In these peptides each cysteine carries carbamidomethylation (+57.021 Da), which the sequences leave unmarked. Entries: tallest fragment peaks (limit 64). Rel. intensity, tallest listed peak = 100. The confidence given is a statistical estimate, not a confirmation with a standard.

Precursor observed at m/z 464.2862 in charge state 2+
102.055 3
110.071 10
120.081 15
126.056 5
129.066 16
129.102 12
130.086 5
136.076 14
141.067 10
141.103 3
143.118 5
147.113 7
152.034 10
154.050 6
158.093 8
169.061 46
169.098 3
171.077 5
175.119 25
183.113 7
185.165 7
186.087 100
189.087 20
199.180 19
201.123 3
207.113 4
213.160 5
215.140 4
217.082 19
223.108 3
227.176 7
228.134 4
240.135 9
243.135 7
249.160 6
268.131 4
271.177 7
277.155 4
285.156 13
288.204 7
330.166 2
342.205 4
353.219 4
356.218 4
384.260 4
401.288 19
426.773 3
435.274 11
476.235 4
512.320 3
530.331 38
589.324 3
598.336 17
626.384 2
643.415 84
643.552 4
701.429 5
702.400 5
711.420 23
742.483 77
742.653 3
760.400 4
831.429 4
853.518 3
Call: GQVLELLR
Confidence: 99%
Other candidates: none found
Mods: none
Molecular formula: C41H74N12O12
Error: +3.2 ppm
Intensity explained: 63%
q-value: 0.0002
Observed mass: 926.558 Da
Ions assigned: 186.087 = b2; 643.415 = y5; 742.483 = y6; 169.061 = b2-NH3; 530.331 = y4; 175.119 = y1; 199.180 = int(LL-CO); 401.288 = y3; 285.156 = b3; 158.093 = a2; 288.204 = y2; 185.165 = int(VL-CO); 243.135 = int(LE); 227.176 = int(LL); 271.177 = y2-NH3; 213.160 = int(VL); 268.131 = b3-NH3; 228.134 = int(QV); 356.218 = int(LEL); 384.260 = y3-NH3; 215.140 = int(LE-CO); 342.205 = int(VLE); 853.518 = y7-NH3; 512.320 = y4-H2O; 426.773 = y7-H2O 2+; 102.055 = imm E; 626.384 = y5-NH3
Probably mixed in: SELYLFR/2 at m/z 464.25, with 217.082 = b2; 330.166 = b3; 435.274 = y3; 598.336 = y4; 711.420 = y5

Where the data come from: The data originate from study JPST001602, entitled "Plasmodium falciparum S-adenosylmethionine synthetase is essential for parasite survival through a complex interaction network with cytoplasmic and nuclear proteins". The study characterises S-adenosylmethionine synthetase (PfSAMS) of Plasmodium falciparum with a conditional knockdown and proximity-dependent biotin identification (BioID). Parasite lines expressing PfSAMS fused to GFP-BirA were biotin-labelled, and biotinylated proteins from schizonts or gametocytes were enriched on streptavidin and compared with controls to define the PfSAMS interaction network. Conditions of this sample: organism: Plasmodium falciparum; strain: NF54; extract: streptavidin pull-down of biotinylated proteins; method: nanoLC-MS/MS Orbitrap Exploris 480 DDA positive mode. Proteins were subjected to digestion with trypsin. Peptide fragmentation: HCD.